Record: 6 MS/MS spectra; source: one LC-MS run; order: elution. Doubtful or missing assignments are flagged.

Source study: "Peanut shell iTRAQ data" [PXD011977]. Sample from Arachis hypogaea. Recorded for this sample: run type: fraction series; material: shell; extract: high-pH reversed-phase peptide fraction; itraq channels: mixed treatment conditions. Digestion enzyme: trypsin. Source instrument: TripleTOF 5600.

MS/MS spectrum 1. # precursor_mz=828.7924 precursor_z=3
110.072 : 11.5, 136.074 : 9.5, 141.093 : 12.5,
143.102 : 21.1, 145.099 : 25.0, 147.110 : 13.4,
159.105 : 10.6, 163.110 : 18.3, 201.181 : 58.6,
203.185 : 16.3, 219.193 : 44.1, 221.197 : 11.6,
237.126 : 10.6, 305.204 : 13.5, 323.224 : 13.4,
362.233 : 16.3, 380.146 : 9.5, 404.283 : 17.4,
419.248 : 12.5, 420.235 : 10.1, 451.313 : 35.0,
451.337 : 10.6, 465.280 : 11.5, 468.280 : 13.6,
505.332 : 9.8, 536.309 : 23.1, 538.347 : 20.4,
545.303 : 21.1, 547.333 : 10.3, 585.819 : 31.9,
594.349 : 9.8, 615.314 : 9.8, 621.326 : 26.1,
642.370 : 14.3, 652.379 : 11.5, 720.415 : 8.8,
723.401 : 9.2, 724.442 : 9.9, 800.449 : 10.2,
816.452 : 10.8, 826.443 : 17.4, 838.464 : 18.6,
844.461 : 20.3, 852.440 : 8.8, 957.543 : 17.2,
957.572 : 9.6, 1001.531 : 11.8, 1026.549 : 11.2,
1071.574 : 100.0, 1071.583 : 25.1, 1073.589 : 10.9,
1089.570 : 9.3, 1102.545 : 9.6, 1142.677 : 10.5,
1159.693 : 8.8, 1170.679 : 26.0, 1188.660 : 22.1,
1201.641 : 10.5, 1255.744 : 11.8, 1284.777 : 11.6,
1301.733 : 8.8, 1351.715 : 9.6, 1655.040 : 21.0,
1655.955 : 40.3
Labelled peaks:
y1+ +K[iTRAQ8plex]: 451.31
y2+ +S: 538.35
y5+ +DAN: 838.46
y6+ +Y: 1001.53
y8+ +VT: 1201.64
b5+: 844.46
b6+ +L: 957.54
b7+ +N: 1071.58
b8++ +V: 585.82
b9++ +L: 642.37
b5-H2O+: 826.44
int. TYD: 380.15
imm. Y: 136.07
Likeliest peptide: [iTRAQ8plex]-RN[Ammonia-loss]GQTLNVLVTYDANSK[iTRAQ8plex] - weak, 45% / [iTRAQ8plex]-RNGQ[Ammonia-loss]TLNVLVTYDANSK[iTRAQ8plex] - very weak, 25% / other - very weak, 30%
The peaks do not settle the modification site.

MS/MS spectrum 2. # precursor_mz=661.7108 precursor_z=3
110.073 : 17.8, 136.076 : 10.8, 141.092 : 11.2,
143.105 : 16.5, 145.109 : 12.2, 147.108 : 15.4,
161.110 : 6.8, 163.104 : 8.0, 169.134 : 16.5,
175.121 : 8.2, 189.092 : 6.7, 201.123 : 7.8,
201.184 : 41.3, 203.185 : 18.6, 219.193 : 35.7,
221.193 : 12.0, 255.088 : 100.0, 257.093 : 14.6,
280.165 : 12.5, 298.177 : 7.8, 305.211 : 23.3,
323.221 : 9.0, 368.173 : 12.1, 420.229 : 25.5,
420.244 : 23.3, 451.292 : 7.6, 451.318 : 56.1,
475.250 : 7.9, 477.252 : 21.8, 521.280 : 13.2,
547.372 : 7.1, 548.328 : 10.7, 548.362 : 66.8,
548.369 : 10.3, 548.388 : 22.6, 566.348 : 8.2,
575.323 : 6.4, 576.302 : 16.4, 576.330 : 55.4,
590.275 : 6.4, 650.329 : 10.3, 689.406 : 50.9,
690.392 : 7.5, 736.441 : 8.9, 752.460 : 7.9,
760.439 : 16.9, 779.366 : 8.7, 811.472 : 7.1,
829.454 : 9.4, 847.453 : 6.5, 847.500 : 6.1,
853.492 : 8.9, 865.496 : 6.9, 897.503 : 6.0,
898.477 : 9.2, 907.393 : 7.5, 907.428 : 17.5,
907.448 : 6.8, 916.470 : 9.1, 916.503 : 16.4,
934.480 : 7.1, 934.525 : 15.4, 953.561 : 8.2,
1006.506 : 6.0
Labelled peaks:
y1+ +K[iTRAQ8plex]: 451.32
y2+ +P: 548.37
y4+ +GF: 752.46
y5+ +T: 853.49
b1+ +[iTRAQ8plex]-N[Deamidated]: 420.24
b2+ +G: 477.25
b3+ +V: 576.33
b4+ +I: 689.41
b5+ +A: 760.44
b7+ +SS: 934.53
b7-H2O+: 916.50
a3+: 548.33
int. PVT-H2O: 280.17
int. PVT: 298.18
tag ion: 305.21
Likeliest peptide: [iTRAQ8plex]-N[Deamidated]GVIASSPVTGFPK[iTRAQ8plex] - very strong, 99%

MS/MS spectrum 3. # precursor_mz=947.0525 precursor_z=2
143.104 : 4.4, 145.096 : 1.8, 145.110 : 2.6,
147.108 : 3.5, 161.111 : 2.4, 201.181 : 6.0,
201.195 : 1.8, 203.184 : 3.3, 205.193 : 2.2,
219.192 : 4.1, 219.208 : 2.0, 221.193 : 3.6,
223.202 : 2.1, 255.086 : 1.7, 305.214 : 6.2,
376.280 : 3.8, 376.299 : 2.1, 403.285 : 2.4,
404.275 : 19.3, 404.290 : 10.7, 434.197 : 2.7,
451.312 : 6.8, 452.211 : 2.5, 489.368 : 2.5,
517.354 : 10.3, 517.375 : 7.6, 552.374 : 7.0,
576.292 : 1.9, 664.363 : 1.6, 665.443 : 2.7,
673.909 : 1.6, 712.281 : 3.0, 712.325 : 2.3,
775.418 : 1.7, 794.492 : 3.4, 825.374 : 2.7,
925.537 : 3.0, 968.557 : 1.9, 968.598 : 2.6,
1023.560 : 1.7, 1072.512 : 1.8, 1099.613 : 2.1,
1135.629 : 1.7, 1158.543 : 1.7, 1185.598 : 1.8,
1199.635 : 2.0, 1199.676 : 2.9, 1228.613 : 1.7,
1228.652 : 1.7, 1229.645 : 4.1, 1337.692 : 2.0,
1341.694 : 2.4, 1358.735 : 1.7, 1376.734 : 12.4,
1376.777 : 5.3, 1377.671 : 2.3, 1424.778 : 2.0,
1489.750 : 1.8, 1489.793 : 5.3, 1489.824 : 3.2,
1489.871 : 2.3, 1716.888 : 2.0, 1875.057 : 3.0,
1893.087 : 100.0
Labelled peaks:
y1+ +K[iTRAQ8plex]: 451.31
y2+ +T: 552.37
y3+ +I: 665.44
y4+ +E: 794.49
y5+ +M: 925.54
y10+: 1376.73
y11+ +L: 1489.82
b1+ +[iTRAQ8plex]-V: 404.28
b2+ +L: 517.38
b7+: 968.56
b8+ +M: 1099.61
b9+ +E: 1228.65
y10-H2O+: 1358.74
b11-H2O+: 1424.78
a1+: 376.28
a2+: 489.37
prec+: 1893.09
int. PD[Dehydrated]GSL: 452.21
tag ion: 305.21
Likeliest peptide: [iTRAQ8plex]-VLPD[Dehydrated]GSLMEITK[iTRAQ8plex] - moderate, 65% / [iTRAQ8plex]-VLPDGS[Dehydrated]LMEITK[iTRAQ8plex] - very weak, 15% / other - very weak, 20%
The peaks do not settle the modification site.

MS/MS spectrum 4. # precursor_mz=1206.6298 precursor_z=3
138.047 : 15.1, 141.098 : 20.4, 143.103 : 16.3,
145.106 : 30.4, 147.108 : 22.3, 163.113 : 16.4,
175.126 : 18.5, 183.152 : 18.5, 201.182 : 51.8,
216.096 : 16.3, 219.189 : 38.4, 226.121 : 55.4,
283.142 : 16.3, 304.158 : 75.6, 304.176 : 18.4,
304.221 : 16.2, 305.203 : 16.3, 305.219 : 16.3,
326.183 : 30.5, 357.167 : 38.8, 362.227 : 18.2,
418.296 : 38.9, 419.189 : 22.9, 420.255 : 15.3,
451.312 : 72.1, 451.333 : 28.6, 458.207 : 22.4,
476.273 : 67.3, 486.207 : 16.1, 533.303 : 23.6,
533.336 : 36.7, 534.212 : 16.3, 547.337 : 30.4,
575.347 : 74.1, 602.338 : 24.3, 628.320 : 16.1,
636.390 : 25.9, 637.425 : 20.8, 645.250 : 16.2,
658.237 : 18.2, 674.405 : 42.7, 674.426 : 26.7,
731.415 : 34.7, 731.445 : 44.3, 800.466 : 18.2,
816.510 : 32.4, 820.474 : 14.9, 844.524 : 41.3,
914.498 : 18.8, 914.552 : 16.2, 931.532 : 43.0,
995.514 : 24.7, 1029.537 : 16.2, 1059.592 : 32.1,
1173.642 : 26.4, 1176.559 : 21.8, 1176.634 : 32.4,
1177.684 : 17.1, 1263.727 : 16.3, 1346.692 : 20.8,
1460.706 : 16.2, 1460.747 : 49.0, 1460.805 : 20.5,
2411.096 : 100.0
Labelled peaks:
y1+ +K[iTRAQ8plex]: 451.31
y3+ +SV: 637.43
y4+ +Y: 800.47
y6+ +DN: 1029.54
y7+ +F: 1176.63
y9+ +GI: 1346.69
b1+ +[iTRAQ8plex]-G: 362.23
b2+ +N: 476.27
b3+ +V: 575.35
b4+ +V: 674.41
b5+ +G: 731.45
b6+ +L: 844.52
b7+ +S: 931.53
b8+ +Q: 1059.59
b9+ +N: 1173.64
b12+ +TGE: 1460.75
a3+: 547.34
Likeliest peptide: [iTRAQ8plex]-GNVVGLSQNTGEPIDPQMEGIFDNYSVK[iTRAQ8plex] selected as M+1 - strong, 85% / other - very weak, 15%

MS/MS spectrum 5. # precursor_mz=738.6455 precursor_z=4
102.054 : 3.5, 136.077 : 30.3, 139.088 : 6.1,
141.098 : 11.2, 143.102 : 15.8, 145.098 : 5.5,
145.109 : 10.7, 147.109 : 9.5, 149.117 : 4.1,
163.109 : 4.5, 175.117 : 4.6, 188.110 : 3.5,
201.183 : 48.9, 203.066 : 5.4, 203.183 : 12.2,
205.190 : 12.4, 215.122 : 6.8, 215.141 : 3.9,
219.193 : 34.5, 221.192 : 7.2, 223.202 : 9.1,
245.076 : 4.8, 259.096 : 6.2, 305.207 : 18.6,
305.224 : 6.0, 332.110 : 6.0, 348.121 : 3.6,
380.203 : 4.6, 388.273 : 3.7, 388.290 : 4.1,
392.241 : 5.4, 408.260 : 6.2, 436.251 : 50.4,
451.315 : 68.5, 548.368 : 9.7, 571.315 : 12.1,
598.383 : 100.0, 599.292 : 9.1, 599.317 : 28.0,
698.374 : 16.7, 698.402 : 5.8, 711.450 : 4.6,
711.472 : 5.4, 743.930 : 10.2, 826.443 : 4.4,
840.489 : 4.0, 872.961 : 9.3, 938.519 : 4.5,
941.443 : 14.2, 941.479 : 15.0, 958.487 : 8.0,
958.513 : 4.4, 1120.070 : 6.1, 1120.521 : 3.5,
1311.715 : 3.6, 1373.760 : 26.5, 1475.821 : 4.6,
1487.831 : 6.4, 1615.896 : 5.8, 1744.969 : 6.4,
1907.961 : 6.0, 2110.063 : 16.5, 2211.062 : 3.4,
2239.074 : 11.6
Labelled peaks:
y1+ +K[iTRAQ8plex]: 451.32
y2+ +F: 598.38
y3+ +I: 711.47
b1+ +[iTRAQ8plex]-M: 436.25
b2+ +Y: 599.32
b3+ +V: 698.37
b4+ +Q: 826.44
b5+ +D: 941.48
b6+ +K[iTRAQ8plex]: 1373.76
b7++ +I: 743.93
b8+ +E: 1615.90
b9+ +E: 1744.97
b9++: 872.96
b12+ +YSD: 2110.06
b13+ +E: 2239.07
b13++: 1120.07
y5-NH3+: 938.52
a1+: 408.26
a2+: 571.32
int. SD: 203.07
int. DE: 245.08
int. SDE: 332.11
imm. E: 102.05
imm. Y: 136.08
Likeliest peptide: [iTRAQ8plex]-MYVQDK[iTRAQ8plex]IEEYSDEIFK[iTRAQ8plex] selected as M+2 - very strong, 99%

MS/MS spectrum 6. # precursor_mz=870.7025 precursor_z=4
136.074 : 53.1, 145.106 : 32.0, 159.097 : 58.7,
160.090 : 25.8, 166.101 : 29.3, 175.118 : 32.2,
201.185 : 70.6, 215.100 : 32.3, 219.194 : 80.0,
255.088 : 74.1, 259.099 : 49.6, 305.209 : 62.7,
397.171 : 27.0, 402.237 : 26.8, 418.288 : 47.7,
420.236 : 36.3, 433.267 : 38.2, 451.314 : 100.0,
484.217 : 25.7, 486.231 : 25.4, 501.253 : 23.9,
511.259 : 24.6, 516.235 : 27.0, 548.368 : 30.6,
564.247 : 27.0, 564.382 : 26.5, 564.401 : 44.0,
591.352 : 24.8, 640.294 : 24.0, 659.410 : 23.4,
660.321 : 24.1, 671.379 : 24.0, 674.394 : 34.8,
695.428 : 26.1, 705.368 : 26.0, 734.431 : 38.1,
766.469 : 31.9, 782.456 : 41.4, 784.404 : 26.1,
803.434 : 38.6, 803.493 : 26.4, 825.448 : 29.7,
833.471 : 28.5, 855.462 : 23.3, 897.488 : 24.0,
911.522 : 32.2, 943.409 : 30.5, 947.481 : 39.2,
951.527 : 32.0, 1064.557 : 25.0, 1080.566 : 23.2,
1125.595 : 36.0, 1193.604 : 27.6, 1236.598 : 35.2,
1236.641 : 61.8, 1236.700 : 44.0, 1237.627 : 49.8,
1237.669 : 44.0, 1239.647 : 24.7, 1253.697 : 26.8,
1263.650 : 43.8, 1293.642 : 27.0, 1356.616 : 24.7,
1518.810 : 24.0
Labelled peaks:
y1+ +K[iTRAQ8plex]: 451.31
y2+ +I: 564.40
y3+ +M: 695.43
y4+ +S: 782.46
y5+ +E: 911.52
y7+ +DV: 1125.60
y21++: 1236.60
b1+ +[iTRAQ8plex]-Q: 433.27
b7+: 1064.56
b9+ +QA: 1263.65
tag ion: 305.21
Likeliest peptide: [iTRAQ8plex]-QIQEFGGQALTFGGDVSNEADVESMIK[iTRAQ8plex] selected as M+1 - moderate, 75% / [iTRAQ8plex]-QIQEFGGQALTFGGDVSN[Deamidated]EADVESMIK[iTRAQ8plex] - very weak, 15%
Either deamidation, or the instrument picked a heavier isotope.